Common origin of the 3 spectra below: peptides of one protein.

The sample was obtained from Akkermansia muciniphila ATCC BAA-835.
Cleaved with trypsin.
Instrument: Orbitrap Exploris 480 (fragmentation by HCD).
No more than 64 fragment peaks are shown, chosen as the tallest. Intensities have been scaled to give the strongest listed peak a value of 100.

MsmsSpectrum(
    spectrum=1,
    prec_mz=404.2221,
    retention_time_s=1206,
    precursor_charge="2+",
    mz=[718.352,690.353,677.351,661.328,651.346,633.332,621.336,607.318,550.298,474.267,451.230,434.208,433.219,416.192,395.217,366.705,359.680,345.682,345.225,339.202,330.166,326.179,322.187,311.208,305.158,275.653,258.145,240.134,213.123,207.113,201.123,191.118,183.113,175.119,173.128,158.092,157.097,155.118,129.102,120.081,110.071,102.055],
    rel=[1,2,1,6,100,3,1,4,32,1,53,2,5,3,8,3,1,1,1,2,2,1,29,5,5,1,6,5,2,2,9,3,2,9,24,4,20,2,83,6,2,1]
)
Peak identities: 175.119 is y1 +R, 322.187 is y2 +F, 451.230 is y3 +E, 550.298 is y4 +V, 275.653 is y4^2, 651.346 is y5 +T, 326.179 is y5^2, 157.097 is b2 +GV, 258.145 is b3 +T, 158.092 is y1-NH3, 305.158 is y2-NH3, 433.219 is y3-H2O, 434.208 is y3-NH3, 366.705 is y6-H2O^2, 240.134 is b3-H2O, 339.202 is b4-H2O, 129.102 is a2, 395.217 is prec-H2O^2, 173.128 is internal VT-CO, 183.113 is internal VT-H2O, 201.123 is internal VT, 330.166 is internal TVE, 102.055 is imm E, 120.081 is imm F
Candidate sequences:
1) GVTVEFR, 0.99

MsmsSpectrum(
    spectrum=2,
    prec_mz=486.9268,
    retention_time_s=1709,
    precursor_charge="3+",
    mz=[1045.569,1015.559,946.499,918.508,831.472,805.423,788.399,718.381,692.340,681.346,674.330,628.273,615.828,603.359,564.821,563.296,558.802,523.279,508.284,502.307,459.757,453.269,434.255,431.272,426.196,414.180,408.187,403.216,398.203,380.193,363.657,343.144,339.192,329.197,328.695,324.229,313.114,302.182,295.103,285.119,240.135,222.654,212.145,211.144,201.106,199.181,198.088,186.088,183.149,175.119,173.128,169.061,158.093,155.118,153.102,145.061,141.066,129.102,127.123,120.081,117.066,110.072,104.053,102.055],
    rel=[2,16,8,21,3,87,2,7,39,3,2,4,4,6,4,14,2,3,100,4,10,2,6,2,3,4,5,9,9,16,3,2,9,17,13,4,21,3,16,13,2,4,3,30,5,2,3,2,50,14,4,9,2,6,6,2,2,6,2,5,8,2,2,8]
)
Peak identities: 175.119 is y1 +R, 434.255 is y3 +MK, 563.296 is y4 +E, 692.340 is y5 +E, 805.423 is y6 +I, 403.216 is y6^2, 918.508 is y7 +I, 459.757 is y7^2, 1015.559 is y8 +P, 508.284 is y8^2, 564.821 is y9^2 +I, 158.093 is y1-NH3, 674.330 is y5-H2O, 788.399 is y6-NH3, 169.061 is b2-H2O, 313.114 is b4-H2O, 426.196 is b5-H2O, 102.055 is a1, 117.066 is internal GS-CO, 145.061 is internal GS, 183.149 is internal IP-CO, 211.144 is internal IP, 324.229 is internal IPI, 453.269 is internal PIIE, 104.053 is imm M, 212.145 is internal IP+i
Candidate sequences:
1) EGGSIPIIEEMKR, 0.99

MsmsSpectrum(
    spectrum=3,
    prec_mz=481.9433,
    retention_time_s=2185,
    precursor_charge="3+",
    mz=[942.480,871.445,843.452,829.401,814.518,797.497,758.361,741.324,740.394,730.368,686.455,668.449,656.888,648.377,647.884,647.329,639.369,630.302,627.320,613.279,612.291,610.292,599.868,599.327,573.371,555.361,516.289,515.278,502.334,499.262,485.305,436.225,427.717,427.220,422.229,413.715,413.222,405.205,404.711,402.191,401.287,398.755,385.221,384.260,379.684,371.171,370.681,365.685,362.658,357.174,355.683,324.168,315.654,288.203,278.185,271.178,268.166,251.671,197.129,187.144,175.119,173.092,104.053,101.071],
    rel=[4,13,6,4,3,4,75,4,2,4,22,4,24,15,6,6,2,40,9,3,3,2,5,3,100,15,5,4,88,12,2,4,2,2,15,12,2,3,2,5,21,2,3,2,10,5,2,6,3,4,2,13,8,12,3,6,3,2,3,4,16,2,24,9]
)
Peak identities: 175.119 is y1 +R, 288.203 is y2 +L, 401.287 is y3 +L, 502.334 is y4 +T, 251.671 is y4^2, 573.371 is y5 +A, 686.455 is y6 +L, 814.518 is y7 +Q, 599.868 is y10^2 +RLD, 656.888 is y11^2 +N, 402.191 is b3 +MNR, 515.278 is b4 +L, 630.302 is b5 +D, 315.654 is b5^2, 758.361 is b6 +Q, 379.684 is b6^2, 871.445 is b7 +L, 436.225 is b7^2, 942.480 is b8 +A, 271.178 is y2-NH3, 384.260 is y3-NH3, 485.305 is y4-NH3, 555.361 is y5-H2O, 278.185 is y5-H2O^2, 668.449 is y6-H2O, 398.755 is y7-H2O^2, 647.884 is y11-H2O^2, 648.377 is y11-NH3^2, 612.291 is b5-H2O, 613.279 is b5-NH3, 370.681 is b6-H2O^2, 371.171 is b6-NH3^2, 427.220 is b7-H2O^2, 427.717 is b7-NH3^2, 730.368 is a6, 843.452 is a7, 173.092 is internal AT, 357.174 is internal LDQ, 385.221 is internal RLD, 499.262 is internal NRLD, 101.071 is imm Q, 104.053 is imm M
Candidate sequences:
1) MNRLDQLATLLR, 0.99

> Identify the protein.
Peptidase M20 (Amuc_1759, B2UMM1).

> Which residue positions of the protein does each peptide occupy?
MNRLDQLATLLR (20-31), GVTVEFR (361-367), EGGSIPIIEEMKR (404-416).

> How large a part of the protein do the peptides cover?
Covered residues: 32/465 (7%).